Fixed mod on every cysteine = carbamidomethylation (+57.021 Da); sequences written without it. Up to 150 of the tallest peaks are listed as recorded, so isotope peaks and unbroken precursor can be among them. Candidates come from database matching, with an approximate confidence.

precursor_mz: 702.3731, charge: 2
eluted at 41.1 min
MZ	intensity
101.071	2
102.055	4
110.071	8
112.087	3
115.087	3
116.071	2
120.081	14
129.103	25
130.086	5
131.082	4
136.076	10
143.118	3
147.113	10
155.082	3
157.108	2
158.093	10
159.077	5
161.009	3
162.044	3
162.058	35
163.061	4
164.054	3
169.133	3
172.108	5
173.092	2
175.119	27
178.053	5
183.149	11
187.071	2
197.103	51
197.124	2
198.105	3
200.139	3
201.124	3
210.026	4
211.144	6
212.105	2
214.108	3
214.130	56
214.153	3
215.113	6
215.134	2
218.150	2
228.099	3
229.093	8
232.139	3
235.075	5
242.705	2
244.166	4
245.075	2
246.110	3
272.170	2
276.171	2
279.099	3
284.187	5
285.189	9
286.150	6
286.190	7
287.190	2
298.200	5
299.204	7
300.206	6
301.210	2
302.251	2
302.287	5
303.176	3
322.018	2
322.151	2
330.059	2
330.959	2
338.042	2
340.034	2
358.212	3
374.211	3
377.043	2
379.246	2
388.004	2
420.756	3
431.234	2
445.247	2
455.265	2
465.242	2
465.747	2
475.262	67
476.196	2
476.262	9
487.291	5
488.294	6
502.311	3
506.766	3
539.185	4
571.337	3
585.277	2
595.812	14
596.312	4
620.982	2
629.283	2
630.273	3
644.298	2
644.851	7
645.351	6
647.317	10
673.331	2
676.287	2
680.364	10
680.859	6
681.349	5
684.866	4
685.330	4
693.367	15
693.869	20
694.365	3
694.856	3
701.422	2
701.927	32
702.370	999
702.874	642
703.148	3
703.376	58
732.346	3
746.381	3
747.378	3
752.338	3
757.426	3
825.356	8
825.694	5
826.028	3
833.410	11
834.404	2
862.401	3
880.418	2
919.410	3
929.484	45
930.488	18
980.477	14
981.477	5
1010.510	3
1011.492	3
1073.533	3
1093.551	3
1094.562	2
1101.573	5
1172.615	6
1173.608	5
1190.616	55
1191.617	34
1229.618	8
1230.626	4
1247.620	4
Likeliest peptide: GRPIFSVGDTAAGR
Conf.: very high
Competing matches: n/a
Modifications: none | Formula: C60H98N20O19 | Precursor error: -0.0 ppm | Matched intensity: 84% | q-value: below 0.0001 | From protein: NAD(P)-binding domain-containing protein (Esi_0120_0054, D7FIH3) | Protein positions: 818-831 | Taxon: Ectocarpus siliculosus | Stretches of unproven order: G1-R2, G8-D9
Fragment assignments: 175.119 = y1, 232.139 = y2, 303.176 = y3, 374.211 = y4, 475.262 = y5, 647.317 = y7, 746.381 = y8, 833.410 = y9, 980.477 = y10, 1093.551 = y11, 1190.616 = y12, 595.812 = y12(2+), 214.130 = b2, 571.337 = b5, 757.426 = b7, 929.484 = b9, 465.242 = b9(2+), 1101.573 = b11, 1172.615 = b12, 1229.618 = b13, 157.108 = y1-18, 158.093 = y1-17, 215.113 = y2-17, 286.150 = y3-17, 630.273 = y7-17, 197.103 = b2-17, 506.766 = b10-18(2+), 693.367 = p-18(2+), 693.869 = p-17(2+), 702.370 = p(2+), 155.082 = int TA-18, 173.092 = int TA, 183.149 = int PI-28, 211.144 = int PI, 358.212 = int PIF, 445.247 = int PIFS, 112.087 = immonium R-17, 120.081 = immonium F, 198.105 = b2-17 iso1, 215.134 = b2 iso1, 476.262 = y5 iso1, 596.312 = y12(2+) iso1, 694.365 = p-17(2+) iso1, 702.874 = p(2+) iso1, 703.376 = p(2+) iso2, 747.378 = y8 iso1, 930.488 = b9 iso1, 981.477 = y10 iso1, 1094.562 = y11 iso1, 1191.617 = y12 iso1, 1230.626 = b13 iso1

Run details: The material is from Ectocarpus siliculosus. The proteins underwent trypsin digestion. MS2 spectra: HCD, acquired on Q Exactive HF-X.